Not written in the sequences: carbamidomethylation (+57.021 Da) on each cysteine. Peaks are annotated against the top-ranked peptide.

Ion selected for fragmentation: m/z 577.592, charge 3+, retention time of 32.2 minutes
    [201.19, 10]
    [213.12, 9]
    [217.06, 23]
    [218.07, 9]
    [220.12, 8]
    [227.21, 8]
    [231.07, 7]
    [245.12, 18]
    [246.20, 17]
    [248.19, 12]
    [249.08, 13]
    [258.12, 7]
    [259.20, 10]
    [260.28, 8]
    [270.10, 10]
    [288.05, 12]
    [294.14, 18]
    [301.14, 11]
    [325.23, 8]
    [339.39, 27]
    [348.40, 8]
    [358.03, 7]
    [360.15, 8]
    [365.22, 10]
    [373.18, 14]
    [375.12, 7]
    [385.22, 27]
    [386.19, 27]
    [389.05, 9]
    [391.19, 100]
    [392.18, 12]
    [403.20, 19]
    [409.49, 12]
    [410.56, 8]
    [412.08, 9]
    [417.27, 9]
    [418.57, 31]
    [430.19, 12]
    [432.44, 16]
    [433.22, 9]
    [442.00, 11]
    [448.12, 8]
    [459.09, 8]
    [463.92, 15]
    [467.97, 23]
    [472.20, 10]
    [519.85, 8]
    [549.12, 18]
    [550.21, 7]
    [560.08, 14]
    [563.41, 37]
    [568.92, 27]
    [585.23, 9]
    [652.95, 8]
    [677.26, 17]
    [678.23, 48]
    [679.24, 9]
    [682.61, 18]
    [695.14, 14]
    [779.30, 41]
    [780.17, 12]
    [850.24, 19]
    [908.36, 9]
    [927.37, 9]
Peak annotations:
249.08,b2-NH3+
294.14,y2+
373.18,y3-H2O+
375.12,a3+
391.19,y3+
392.18,y3+ isotope
403.20,b3+
563.41,y5+
585.23,b9++
677.26,b5-H2O+
678.23,y6+
679.24,y6+ isotope
779.30,y7+
780.17,y7+ isotope
Proposed peptides:
#1 QHHYEWATDGDPFK 0.99
Calculated mass: 1729.7485 Da
Intensity explained: 36%
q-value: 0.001
Protein: Uncharacterized protein YqeB (yqeB, P54447)
Species: Bacillus subtilis
Order not shown by the fragments: Q1-H3, Y4-A7, G10-D11, F13-K14

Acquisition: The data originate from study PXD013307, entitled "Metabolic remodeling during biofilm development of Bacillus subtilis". Sample source (organism): Bacillus subtilis subsp. subtilis NCIB 3610 = ATCC 6051 = DSM 10. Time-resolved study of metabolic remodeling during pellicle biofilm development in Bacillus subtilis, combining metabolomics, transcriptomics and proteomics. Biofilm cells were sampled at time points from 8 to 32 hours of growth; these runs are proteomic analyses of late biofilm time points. Experimental condition: strain: NCIB 3610; material: pellicle biofilm cells; time: 28 h. The proteins underwent trypsin digestion. Ion dissociation was performed by HCD. Fragment tolerance: 0.5 m/z.